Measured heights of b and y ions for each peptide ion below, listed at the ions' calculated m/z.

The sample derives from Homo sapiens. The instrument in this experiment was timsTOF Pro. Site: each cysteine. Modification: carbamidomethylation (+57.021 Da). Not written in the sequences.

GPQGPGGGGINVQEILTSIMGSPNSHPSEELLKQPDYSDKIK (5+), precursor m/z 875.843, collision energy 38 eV
• 283.140 → 72 (b3)
• 388.292 → 55 (y3)
• 778.384 → 43 (b10)
• 868.441 → 53 (y7)
• 892.427 → 61 (b11)
• 965.494 → 61 (y8)
• 991.496 → 51 (b12)
• 1093.552 → 9 (y9)
• 1114.563 → 100 (y19^2)
• 1119.554 → 44 (b13)
• 1248.597 → 78 (b14)
• 1692.853 → 9 (y30^2)

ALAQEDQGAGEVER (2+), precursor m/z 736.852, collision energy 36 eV
• 304.162 → 93 (y2)
• 384.224 → 68 (b4)
• 403.230 → 85 (y3)
• 513.267 → 66 (b5)
• 589.294 → 62 (y5)
• 628.294 → 66 (b6)
• 660.331 → 29 (y6)
• 717.353 → 53 (y7)
• 756.352 → 79 (b7)
• 813.374 → 100 (b8)
• 845.411 → 41 (y8)
• 884.411 → 55 (b9)
• 941.432 → 84 (b10)
• 960.438 → 66 (y9)
• 1070.475 → 67 (b11)
• 1089.481 → 84 (y10)
• 1217.539 → 83 (y11)
• 1288.576 → 50 (y12)

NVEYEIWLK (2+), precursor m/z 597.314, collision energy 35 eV
• 446.276 → 46 (y3)
• 559.360 → 100 (y4)
• 688.403 → 53 (y5)
• 851.466 → 33 (y6)
• 980.509 → 53 (y7)
• 1079.577 → 31 (y8)

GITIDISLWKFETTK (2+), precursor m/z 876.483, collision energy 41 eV
• 272.160 → 70 (b3)
• 500.271 → 50 (b5)
• 753.414 → 100 (y6)
• 813.472 → 12 (b8)
• 939.493 → 39 (y7)
• 1139.609 → 24 (y9)
• 1367.721 → 40 (y11)

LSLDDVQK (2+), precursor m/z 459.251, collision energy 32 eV
• 275.171 → 100 (y2)
• 374.240 → 10 (y3)
• 489.267 → 73 (y4)
• 604.294 → 62 (y5)
• 717.378 → 99 (y6)
• 804.410 → 61 (y7)

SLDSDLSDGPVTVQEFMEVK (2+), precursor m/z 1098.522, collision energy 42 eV
• 375.224 → 15 (y3)
• 403.182 → 45 (b4)
• 506.264 → 73 (y4)
• 518.209 → 53 (b5)
• 631.293 → 17 (b6)
• 653.333 → 47 (y5)
• 718.325 → 100 (b7)
• 782.375 → 34 (y6)
• 833.352 → 31 (b8)
• 890.374 → 30 (b9)
• 910.434 → 67 (y7)
• 1009.502 → 50 (y8)
• 1086.495 → 28 (b11)
• 1110.550 → 59 (y9)
• 1187.543 → 34 (b12)
• 1286.611 → 26 (b13)
• 1306.671 → 49 (y11)
• 1414.670 → 45 (b14)
• 1478.720 → 27 (y13)
• 1565.752 → 13 (y14)

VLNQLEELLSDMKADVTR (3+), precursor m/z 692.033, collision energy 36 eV
• 410.721 → 75 (y7^2)
• 455.261 → 49 (b4)
• 511.750 → 88 (y9^2)
• 561.299 → 51 (y5)
• 568.292 → 89 (y10^2)
• 689.356 → 35 (y12^2)
• 689.394 → 37 (y6)
• 697.388 → 55 (b6)
• 753.877 → 36 (y13^2)
• 810.419 → 100 (y14^2)
• 820.435 → 28 (y7)
• 826.430 → 32 (b7)
• 874.448 → 88 (y15^2)
• 931.470 → 72 (y16^2)
• 939.515 → 45 (b8)
• 950.490 → 74 (b17^2)
• 988.012 → 38 (y17^2)
• 1022.494 → 53 (y9)
• 1135.578 → 54 (y10)
• 1377.704 → 46 (y12)

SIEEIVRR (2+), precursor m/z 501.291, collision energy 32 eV
• 330.166 → 86 (b3)
• 430.288 → 51 (y3)
• 459.209 → 72 (b4)
• 543.373 → 71 (y4)
• 572.293 → 35 (b5)
• 672.415 → 61 (y5)
• 801.458 → 100 (y6)
• 827.462 → 34 (b7)

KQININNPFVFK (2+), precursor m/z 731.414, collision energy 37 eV
• 294.181 → 77 (y2)
• 370.245 → 78 (b3)
• 393.250 → 94 (y3)
• 597.372 → 50 (b5)
• 637.371 → 64 (y5)
• 711.415 → 100 (b6)
• 751.414 → 51 (y6)
• 825.458 → 42 (b7)
• 865.457 → 38 (y7)
• 978.541 → 60 (y8)
• 1092.584 → 46 (y9)
• 1205.668 → 45 (y10)
• 1333.726 → 19 (y11)

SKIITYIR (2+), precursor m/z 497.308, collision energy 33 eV
• 329.218 → 40 (b3)
• 451.266 → 41 (y3)
• 552.314 → 33 (y4)
• 665.398 → 84 (y5)
• 778.482 → 100 (y6)

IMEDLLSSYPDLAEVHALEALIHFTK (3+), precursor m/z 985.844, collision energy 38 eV
• 489.201 → 41 (b4)
• 602.285 → 85 (b5)
• 715.370 → 53 (b6)
• 754.417 → 98 (y13^2)
• 758.456 → 88 (y6)
• 802.401 → 52 (b7)
• 889.434 → 49 (b8)
• 952.517 → 55 (y17^2)
• 1034.049 → 57 (y18^2)
• 1052.497 → 44 (b9)
• 1077.565 → 100 (y19^2)
• 1121.081 → 56 (y20^2)
• 1177.623 → 88 (y21^2)
• 1356.200 → 17 (y24^2)